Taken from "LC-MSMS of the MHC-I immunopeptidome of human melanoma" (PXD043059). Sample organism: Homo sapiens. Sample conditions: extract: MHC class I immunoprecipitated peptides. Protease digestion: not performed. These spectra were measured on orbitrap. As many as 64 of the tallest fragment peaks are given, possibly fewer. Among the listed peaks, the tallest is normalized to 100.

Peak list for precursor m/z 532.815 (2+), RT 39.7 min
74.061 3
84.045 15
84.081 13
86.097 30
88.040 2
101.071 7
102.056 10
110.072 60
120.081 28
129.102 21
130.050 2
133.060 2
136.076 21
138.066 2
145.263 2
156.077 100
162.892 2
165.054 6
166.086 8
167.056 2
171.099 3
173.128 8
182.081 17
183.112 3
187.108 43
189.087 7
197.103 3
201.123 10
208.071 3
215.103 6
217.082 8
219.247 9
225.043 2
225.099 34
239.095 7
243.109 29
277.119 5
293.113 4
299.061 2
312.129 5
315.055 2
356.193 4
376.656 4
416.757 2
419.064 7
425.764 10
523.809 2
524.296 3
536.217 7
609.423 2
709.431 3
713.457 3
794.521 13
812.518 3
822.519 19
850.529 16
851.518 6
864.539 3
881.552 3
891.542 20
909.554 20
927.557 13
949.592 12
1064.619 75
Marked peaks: 156.077 y1, 243.109 y2, 356.193 y3, 850.529 y7, 425.764 y7^2, 949.592 y8, 215.103 b2, 709.431 b6, 822.519 b7, 909.554 b8, 138.066 y1-H2O, 225.099 y2-H2O, 416.757 y7-H2O^2, 891.542 b8-H2O, 88.040 a1, 187.108 a2, 794.521 a7, 881.552 a8, 523.809 p-H2O^2, 524.296 p-NH3^2, 1064.619 p, 173.128 LS-CO internal, 183.112 LS-H2O internal, 201.123 LS internal, 84.081 imm(K-NH3), 86.097 imm(L/I), 110.072 imm(H)
Putative peptide: DVPRKLLSH
Estimated confidence: near certain
Chemical formula: C47H81N15O13 | Share of listed intensity explained: 68% | Cleavages seen: 5 of 8 | Protein match: Large ribosomal subunit protein eL6 (RPL6, Q02878) | Organism: Homo sapiens | Order not shown by the fragments: P3-L6